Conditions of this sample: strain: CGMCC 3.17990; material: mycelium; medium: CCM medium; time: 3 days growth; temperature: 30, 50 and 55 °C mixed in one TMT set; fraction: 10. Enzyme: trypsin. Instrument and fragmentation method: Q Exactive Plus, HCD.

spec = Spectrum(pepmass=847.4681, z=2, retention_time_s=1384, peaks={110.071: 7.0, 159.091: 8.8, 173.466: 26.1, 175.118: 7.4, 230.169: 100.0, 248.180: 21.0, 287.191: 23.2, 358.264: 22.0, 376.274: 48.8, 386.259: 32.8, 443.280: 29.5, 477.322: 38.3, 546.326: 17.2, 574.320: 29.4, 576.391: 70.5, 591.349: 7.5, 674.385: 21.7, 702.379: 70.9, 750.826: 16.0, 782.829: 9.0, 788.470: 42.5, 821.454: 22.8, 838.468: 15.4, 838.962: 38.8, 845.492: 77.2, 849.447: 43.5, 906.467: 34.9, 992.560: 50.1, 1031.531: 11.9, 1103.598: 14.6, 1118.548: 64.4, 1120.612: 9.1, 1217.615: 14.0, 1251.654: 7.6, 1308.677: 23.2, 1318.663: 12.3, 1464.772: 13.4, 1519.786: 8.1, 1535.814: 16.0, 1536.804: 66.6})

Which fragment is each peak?
tag ion at 230.169 | b1 at 287.191 | a2 at 358.264 | y1 at 376.274 | b2 at 386.259 | b3 at 443.280 | y2 at 477.322 | a4 at 546.326 | b4 at 574.320 | y3 at 576.391 | y4-NH3 at 674.385 | b5 at 702.379 | y5 at 788.470 | a6 at 821.454 | precursor-H2O 2+ at 838.468 | precursor-NH3 2+ at 838.962 | y6 at 845.492 | b6 at 849.447 | b7 at 906.467 | y7 at 992.560 | y8-NH3 at 1103.598 | b9 at 1118.548 | y8 at 1120.612 | b10 at 1217.615 | y9 at 1251.654 | y10 at 1308.677 | b11 at 1318.663

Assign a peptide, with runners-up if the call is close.
[+229.1629]-GVGMQFGPDVTK[+229.1629] (prob. 99%)

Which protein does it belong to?
Serine/threonine-protein phosphatase (CTHT_0028160, G0S7H5, Chaetomium thermophilum), residues 531 to 542.

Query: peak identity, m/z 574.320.
m/z 574.320 is identified as b4, representing the first 4 residues (GVGM), charge 1+.